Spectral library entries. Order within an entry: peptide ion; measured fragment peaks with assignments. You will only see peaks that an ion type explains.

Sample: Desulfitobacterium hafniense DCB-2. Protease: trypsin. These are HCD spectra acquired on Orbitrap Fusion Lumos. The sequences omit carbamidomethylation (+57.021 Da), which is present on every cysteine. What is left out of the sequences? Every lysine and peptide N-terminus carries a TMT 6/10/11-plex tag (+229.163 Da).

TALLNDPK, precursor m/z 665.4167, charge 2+
230.1720 545 intact tag
303.2256 76 a1
331.2208 188 b1
343.1638 16 int. LND
374.2635 68 a2
376.2790 137 y1
384.2478 37 b2-H2O
402.2587 286 b2
473.3329 999 y2
487.3484 84 a3
515.3439 279 b3
588.3607 23 y3
600.4327 23 a4
628.4285 98 b4
702.4044 32 y4
742.4725 72 b5
815.4891 27 y5
840.4746 26 b6-NH3
857.5002 339 b6
928.5764 11 y6
999.6068 13 y7
Estimated probability: 0.99

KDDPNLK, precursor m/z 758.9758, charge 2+
230.1720 961 intact tag
376.2794 283 y1
489.3633 79 y2
559.4376 56 a1
587.4334 114 b1
700.4611 714 y4
702.4615 286 b2
815.4888 63 y5
817.4886 999 b3
1000.5917 54 a5
1028.5874 111 b5
Estimated probability: 0.99

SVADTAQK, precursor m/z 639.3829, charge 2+
230.1721 999 intact tag
289.2099 82 a1
317.2049 337 b1
376.2791 326 y1
388.2794 99 a2
416.2739 157 b2
487.3117 138 b3
504.3385 173 y2
575.3754 98 y3
602.3396 463 b4
630.3707 141 precursor-H2O++
676.4246 258 y4
703.3871 154 b5
756.4147 46 b6-H2O
774.4241 154 b6
791.4528 153 y5
862.4890 143 y6
902.4822 131 b7
961.5569 76 y7
Estimated probability: 0.99

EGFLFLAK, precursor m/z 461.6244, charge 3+
120.0817 783 Imm-F
157.1349 27 int. LA-CO
185.1301 12 int. LA
230.1721 172 intact tag
233.1668 71 int. FL-CO
261.1620 15 int. FL
331.2211 36 a1
359.2163 94 b1
376.2794 437 y1
388.2432 22 a2
416.2383 281 b2
447.3173 997 y2
535.3130 481 a3
560.4022 333 y3
563.3080 999 b3
648.3979 246 a4
676.3929 749 b4
707.4719 61 y4
795.4673 126 a5
823.4626 215 b5
Estimated probability: 0.99

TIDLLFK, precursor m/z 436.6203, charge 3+
120.0818 271 Imm-F
230.1722 147 intact tag
303.2258 30 a1
331.2206 83 b1
376.2795 288 y1
444.3063 73 b2
523.3494 464 y2
559.3347 999 b3
636.4341 32 y3
644.4234 61 a4
672.4193 209 b4
785.5058 21 b5
Estimated probability: 0.99

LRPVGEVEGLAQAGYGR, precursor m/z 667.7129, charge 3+
102.0558 77 Imm-E
136.0769 311 Imm-Y
158.0938 150 y1-NH3
175.1205 245 y1
200.1046 128 int. AQ
215.1157 151 y2-NH3
230.1721 999 intact tag
315.2622 189 a1
343.2574 347 b1
378.1805 98 y3-NH3
441.2780 307 b6++
452.2291 164 y4
482.3333 243 b2-NH3
523.2667 264 y5
555.3344 209 b8++
583.8451 456 b9++
634.2989 108 y6-NH3
640.3877 164 b10++
651.3258 181 y6
675.9064 103 b11++
678.4557 101 b4-NH3
722.3633 352 y7
735.4774 155 b5-NH3
835.4484 80 y8
853.5524 113 a6
864.5208 306 b6-NH3
881.5469 182 b6
892.4698 318 y9
1021.5121 199 y10
1081.6638 90 a8
1109.6593 98 b8
1120.5812 98 y11
1138.6862 86 a9
1166.6807 258 b9
1502.7683 91 y15
Estimated probability: 0.99